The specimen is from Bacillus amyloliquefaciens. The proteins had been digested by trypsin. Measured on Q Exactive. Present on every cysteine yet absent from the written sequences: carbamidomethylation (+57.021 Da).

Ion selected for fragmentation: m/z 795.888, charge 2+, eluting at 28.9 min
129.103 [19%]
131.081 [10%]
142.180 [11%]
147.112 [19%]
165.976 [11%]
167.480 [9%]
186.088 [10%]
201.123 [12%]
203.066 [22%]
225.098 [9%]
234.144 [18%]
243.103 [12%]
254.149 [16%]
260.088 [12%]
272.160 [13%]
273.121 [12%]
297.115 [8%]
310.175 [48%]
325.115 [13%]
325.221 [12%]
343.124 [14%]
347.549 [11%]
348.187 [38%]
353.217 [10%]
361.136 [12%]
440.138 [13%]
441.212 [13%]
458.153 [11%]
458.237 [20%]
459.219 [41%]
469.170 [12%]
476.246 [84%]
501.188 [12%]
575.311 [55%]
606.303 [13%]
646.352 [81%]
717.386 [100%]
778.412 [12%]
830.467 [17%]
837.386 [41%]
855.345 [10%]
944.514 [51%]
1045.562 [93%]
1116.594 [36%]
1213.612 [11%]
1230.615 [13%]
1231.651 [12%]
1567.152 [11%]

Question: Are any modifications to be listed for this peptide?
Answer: No.

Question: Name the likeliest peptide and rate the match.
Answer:
- SDGTNATNLAAVQNSK (very strong)

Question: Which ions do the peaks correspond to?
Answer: y1-H2O at 129.10; y1 at 147.11; int(NA) at 186.09; b2 at 203.07; y2 at 234.14; b3 at 260.09; int(GTN) at 273.12; b4-H2O at 343.12; y3 at 348.19; b4 at 361.14; b5-NH3 at 458.15; y4-H2O at 458.24; y4-NH3 at 459.22; y4 at 476.25; y5 at 575.31; y6 at 646.35; y7 at 717.39; y8 at 830.47; y9 at 944.51; y10 at 1045.56; y11 at 1116.59; y12-NH3 at 1213.61

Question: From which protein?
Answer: Flagellar hook-associated protein 1 (flgK, A0AAP7N9V9), residues 396 to 411.

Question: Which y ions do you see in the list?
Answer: y1, y2, y3, y4, y5, y6, y7, y8, y9, y10 and y11.

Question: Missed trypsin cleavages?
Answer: No missed cleavages.

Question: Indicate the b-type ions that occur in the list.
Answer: b2, b3 and b4.